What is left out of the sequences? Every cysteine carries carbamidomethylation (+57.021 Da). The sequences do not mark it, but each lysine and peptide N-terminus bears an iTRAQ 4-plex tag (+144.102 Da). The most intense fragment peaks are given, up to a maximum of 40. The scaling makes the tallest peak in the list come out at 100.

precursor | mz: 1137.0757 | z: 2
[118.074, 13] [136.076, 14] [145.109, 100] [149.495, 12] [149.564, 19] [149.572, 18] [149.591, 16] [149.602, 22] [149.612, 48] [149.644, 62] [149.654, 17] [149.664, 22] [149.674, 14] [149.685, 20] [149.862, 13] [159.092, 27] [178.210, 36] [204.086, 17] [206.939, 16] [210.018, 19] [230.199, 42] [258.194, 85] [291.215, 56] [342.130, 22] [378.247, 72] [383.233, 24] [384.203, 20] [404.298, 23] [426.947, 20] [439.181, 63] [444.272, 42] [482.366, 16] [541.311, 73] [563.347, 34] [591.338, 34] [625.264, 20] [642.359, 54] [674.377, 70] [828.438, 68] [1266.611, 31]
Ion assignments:
y1	291.215
y2	378.247
y3	541.311
y4	642.359
y5	828.438
y9	1266.611
b1	258.194
b2	444.272
b3	591.338
b4-H2O	674.377
a1	230.199
a3	563.347
internal-PED	342.130
internal-PPED	439.181
internal-PPEDW	625.264
Y immonium	136.076
W immonium	159.092
tag ion	145.109
Rank 1: LWFTLDSPPEDWTYSK
Chance of being right: 99%
Mods: only the fixed ones
Chemical formula: C103[13C]6H153N21[15N]2O30
Mass error: +3.2 ppm
Cleavages seen: 9 of 15
Observed mass: 2272.137 Da
Order not shown by the fragments: T4-S7, P8-D11

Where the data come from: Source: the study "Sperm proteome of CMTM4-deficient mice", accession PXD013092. The analysed material came from Mus musculus. Experimental condition: material: sperm; itraq mix: Cmtm4 knockout and wild type. The enzyme used for digestion was trypsin. The mass spectrometer used for acquisition was Q Exactive.